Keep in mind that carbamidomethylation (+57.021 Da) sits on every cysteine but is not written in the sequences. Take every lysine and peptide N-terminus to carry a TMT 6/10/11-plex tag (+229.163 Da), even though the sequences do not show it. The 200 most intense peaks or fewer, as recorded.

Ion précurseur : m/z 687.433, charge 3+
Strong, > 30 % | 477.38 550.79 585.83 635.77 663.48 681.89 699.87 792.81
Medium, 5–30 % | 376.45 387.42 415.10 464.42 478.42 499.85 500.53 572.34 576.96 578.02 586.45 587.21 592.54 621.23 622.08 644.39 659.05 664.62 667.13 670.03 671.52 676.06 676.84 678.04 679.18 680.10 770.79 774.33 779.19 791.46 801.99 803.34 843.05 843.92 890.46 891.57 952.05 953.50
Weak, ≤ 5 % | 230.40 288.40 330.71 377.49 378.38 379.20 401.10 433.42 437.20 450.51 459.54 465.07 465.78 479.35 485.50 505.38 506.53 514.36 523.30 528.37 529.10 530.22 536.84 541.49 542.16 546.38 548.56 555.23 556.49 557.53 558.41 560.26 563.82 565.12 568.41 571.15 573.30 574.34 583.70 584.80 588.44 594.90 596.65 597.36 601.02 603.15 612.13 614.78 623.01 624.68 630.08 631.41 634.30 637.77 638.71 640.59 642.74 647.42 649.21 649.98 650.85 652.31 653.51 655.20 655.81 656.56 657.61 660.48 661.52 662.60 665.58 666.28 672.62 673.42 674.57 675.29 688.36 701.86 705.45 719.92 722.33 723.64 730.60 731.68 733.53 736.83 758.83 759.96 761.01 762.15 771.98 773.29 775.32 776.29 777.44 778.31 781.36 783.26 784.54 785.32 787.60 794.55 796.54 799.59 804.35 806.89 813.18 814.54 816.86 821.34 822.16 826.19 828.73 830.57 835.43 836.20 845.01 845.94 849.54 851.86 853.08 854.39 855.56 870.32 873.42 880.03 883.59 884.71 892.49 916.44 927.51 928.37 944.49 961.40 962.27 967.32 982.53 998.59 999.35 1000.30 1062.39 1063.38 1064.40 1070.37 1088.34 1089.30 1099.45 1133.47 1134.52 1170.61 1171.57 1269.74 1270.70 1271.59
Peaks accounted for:
y1 376.45
y1 iso1 377.49
b3^2 415.10
y2 477.38
y2 iso1 478.42
b5^2 499.85
b6^2 550.79
b7-H2O^2 576.96
b7^2 585.83
b8^2 635.77
y3 663.48
y3 iso1 664.62
prec-H2O^3 681.89
b9^2 699.87
y4 791.46
b10^2 792.81
b11^2 843.05
y5 890.46
y5 iso1 891.57
Best candidate: KLQVATAVQWTK
Est. probability: 99%
Chemical formula: C87[13C]12H165N20[15N]3O23; Calculated monoisotopic mass: 2059.2762 Da; Intensity explained: 47%; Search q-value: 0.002; Protein: Integrin alpha-5 (Itga5, P11688); Location: 983-994; Protein's organism: Mus musculus

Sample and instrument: The sample under study is from Mus musculus. Conditions of this sample: strain: C2C12; material: myoblast cells; treatment: APEX-galectin-1 proximity labeling; extract: streptavidin enrichment of biotinylated proteins. Protein cleavage by trypsin. Spectra were acquired by CID fragmentation; the instrument was Orbitrap Fusion. The fragment scans are low resolution (about ±0.5 m/z).